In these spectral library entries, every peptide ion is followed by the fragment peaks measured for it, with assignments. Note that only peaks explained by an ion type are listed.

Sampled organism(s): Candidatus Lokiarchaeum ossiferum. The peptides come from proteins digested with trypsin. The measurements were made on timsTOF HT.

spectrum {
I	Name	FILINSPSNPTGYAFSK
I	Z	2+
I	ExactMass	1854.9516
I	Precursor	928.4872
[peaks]
pico 233.162 intens. 21 a2
pico 341.217 intens. 20 LIN internal
pico 374.242 intens. 100 b3
pico 381.211 intens. 45 y3
pico 487.329 intens. 55 b4
pico 492.740 intens. 15 y9²⁺
pico 601.359 intens. 12 b5
pico 619.294 intens. 14 y12-H2O²⁺
pico 670.395 intens. 12 b6-H2O
pico 671.374 intens. 20 b6-NH3
pico 688.399 intens. 70 b6
pico 741.873 intens. 34 y14²⁺
pico 773.382 intens. 32 y7
pico 798.409 intens. 47 y15²⁺
pico 870.438 intens. 51 y8
pico 919.979 intens. 24 precursor-NH3²⁺
pico 920.482 intens. 39 precursor-NH3²⁺ isotope
pico 986.537 intens. 13 b9
pico 1168.565 intens. 52 y11
pico 1255.599 intens. 18 y12
pico 1351.608 intens. 12 y13-H2O
pico 1369.635 intens. 72 y13
pico 1370.639 intens. 74 y13 isotope
}
P(correct): 99%